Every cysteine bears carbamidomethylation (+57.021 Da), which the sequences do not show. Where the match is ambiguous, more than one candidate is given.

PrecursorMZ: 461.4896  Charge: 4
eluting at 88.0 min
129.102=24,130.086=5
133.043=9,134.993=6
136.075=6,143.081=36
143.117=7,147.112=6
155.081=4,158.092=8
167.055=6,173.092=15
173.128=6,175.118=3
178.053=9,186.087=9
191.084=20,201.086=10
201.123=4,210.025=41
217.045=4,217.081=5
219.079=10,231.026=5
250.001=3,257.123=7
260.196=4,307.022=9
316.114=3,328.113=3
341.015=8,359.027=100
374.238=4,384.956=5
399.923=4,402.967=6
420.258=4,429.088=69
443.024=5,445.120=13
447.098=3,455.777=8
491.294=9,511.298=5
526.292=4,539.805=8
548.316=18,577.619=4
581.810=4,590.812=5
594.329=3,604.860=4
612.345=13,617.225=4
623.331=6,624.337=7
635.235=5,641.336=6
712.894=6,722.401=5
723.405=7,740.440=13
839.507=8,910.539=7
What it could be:
1. SMAEDTINAAVKTHNLK: secure
Modifications: none | Monoisotopic mass: 1841.9305 Da | Precursor error: -0.7 ppm | Bonds covered: 13 of 16 | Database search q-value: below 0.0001 | Source protein: Glycerol-3-phosphate dehydrogenase, mitochondrial (GPD2, P43304)
Peak annotations: y1-H2O = 129.102, y1-NH3 = 130.086, y1 = 147.112, a2 = 191.084, b2 = 219.079, int NAA = 257.123, y2 = 260.196, int AED = 316.114, y3 = 374.238, y7²⁺ = 420.258, y8²⁺ = 455.777, y9²⁺ = 491.294, y4 = 511.298, y10-NH3²⁺ = 539.805, y10²⁺ = 548.316, y5-H2O = 594.329, y11²⁺ = 604.860, y5 = 612.345, b6-H2O = 617.225, b6 = 635.235, y13²⁺ = 712.894, y6 = 740.440, y7 = 839.507, y8 = 910.539

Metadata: Species in the dataset: Homo sapiens and Mus musculus. Digest: trypsin. Data were collected on Q Exactive.